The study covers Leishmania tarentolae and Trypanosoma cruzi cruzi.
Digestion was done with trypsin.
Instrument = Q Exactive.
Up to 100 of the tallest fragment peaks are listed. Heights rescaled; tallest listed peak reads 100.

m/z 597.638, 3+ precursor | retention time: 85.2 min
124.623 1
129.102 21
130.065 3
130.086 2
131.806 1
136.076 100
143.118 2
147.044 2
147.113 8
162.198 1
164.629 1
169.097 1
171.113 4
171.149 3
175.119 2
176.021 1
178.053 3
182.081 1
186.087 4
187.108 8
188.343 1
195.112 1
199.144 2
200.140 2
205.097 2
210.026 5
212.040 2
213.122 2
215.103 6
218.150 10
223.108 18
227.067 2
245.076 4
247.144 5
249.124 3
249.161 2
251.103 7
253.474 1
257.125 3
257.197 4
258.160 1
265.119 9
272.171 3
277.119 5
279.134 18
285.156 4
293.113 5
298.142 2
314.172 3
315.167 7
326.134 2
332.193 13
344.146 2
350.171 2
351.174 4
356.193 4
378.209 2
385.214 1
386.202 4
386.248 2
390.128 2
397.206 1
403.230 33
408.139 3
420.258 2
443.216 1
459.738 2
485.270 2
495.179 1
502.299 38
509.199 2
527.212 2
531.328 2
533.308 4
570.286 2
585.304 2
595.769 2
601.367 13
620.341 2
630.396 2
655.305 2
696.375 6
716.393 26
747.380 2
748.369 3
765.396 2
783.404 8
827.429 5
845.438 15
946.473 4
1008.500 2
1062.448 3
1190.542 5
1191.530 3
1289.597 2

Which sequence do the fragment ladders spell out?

Converting the precursor at m/z 597.638 (3+) to neutral mass gives 1789.892 Da.

The y ladder begins at 19.018 (water plus a proton) and is read from the C-terminus:
y1 147.113: +128.095 = K
y2 218.150: +71.037 = A
y3 332.193: +114.043 = N
y4 403.230: +71.037 = A
y5 502.299: +99.069 = V
y6 601.367: +99.068 = V
y7 716.393: +115.026 = D
y8 845.438: +129.045 = E
y9 1008.500: +163.062 = Y
Whole peptide (MH+) minus the last y ion: 782.40 = unidentified residues

b ions, from the N-terminus, starting at a proton (1.007):
b2 257.197: +256.190 = maybe K + K
b4 533.308: +276.111 = tentatively E + F, order unknown
b5 696.375: +163.067 = Y
b6 783.404: +87.029 = S
b7 946.473: +163.069 = Y
b9 1190.542: +244.069 = tentatively D + E, or M(+15.99) + P, order unknown
b10 1289.597: +99.055 = V

Partial sequence: <256.190><276.111>YSYEDVVANAK.

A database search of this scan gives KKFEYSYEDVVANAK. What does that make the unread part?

256.190 Da is KK, whose residues add up to 256.190.
276.111 Da is FE, whose residues add up to 276.111.
The whole peptide comes to 1789.889 Da, against 1789.892 measured.

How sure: 0.99
Interpreted peaks:
* 129.102 = b2++
* 130.086 = y1-NH3
* 136.076 = immonium Y
* 143.118 = int VA-CO
* 147.113 = y1
* 171.113 = int VA
* 171.149 = int VV-CO
* 186.087 = int AN
* 187.108 = int DV-CO
* 199.144 = int VV
* 200.140 = y2-H2O
* 215.103 = int DV
* 218.150 = y2
* 223.108 = int YS-CO
* 227.067 = int ED-H2O
* 245.076 = int ED
* 249.124 = int FE-CO
* 251.103 = int YS
* 257.125 = int ANA
* 257.197 = b2
* 265.119 = int EY-CO
* 277.119 = int FE
* 285.156 = int VAN
* 293.113 = int EY
* 314.172 = int DVV
* 315.167 = y3-NH3
* 326.134 = int EDV-H2O
* 332.193 = y3
* 344.146 = int EDV
* 356.193 = int VANA
* 386.202 = y4-NH3
* 390.128 = int YED-H2O
* 403.230 = y4
* 408.139 = int YED
* 443.216 = int EDVV
* 485.270 = y5-NH3
* 502.299 = y5
* 527.212 = int FEYS
* 533.308 = b4
* 595.769 = b9++
* 601.367 = y6
* 696.375 = b5
* 716.393 = y7
* 765.396 = b6-H2O
* 783.404 = b6
* 827.429 = y8-H2O
* 845.438 = y8
* 946.473 = b7
* 1008.500 = y9
* 1190.542 = b9
* 1289.597 = b10